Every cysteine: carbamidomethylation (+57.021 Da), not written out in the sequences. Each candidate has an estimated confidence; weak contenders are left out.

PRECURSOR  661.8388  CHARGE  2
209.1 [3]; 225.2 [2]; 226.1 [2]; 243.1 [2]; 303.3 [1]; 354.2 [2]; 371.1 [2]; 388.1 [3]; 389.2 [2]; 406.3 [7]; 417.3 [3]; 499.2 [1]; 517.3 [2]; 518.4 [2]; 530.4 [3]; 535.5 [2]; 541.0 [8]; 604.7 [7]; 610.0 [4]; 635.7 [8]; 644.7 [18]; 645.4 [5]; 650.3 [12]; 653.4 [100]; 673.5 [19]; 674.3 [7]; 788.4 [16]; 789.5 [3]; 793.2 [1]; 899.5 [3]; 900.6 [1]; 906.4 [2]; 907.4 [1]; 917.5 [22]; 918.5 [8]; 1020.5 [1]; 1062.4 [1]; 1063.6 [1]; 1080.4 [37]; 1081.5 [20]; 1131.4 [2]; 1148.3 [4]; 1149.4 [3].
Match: NKYEDE[+14.0157]INKR [0.90]
Elemental formula: C56H91N17O20
Calculated mass: 1321.6626 Da
Precursor error: +0.3 ppm
Backbone bonds with an ion: 8 of 9
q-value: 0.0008
Observed mass: 1321.663 Da
Fragment annotation: 303.3 [y2], 417.3 [y3], 530.4 [y4], 673.5 [y5], 788.4 [y6], 917.5 [y7], 1080.4 [y8], 541.0 [y8(2+)], 604.7 [y9(2+)], 243.1 [b2], 406.3 [b3], 650.3 [b5], 906.4 [b7], 1020.5 [b8], 899.5 [y7-H2O], 225.2 [b2-H2O], 388.1 [b3-H2O], 517.3 [b4-H2O], 674.3 [y5 13C], 789.5 [y6 13C], 900.6 [y7-H2O 13C], 907.4 [b7 13C], 918.5 [y7 13C], 1081.5 [y8 13C]

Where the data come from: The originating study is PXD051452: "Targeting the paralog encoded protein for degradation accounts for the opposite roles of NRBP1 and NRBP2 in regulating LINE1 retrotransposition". Sample organism: Homo sapiens. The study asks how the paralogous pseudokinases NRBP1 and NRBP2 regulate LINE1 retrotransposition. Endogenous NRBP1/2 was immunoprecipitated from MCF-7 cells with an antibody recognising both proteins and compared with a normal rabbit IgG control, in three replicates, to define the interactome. Recorded for this sample: strain: MCF-7; material: cells; extract: immunoprecipitate, in-gel trypsin digest. Proteolysis was carried out with trypsin. Fragment tolerance: 0.5 m/z.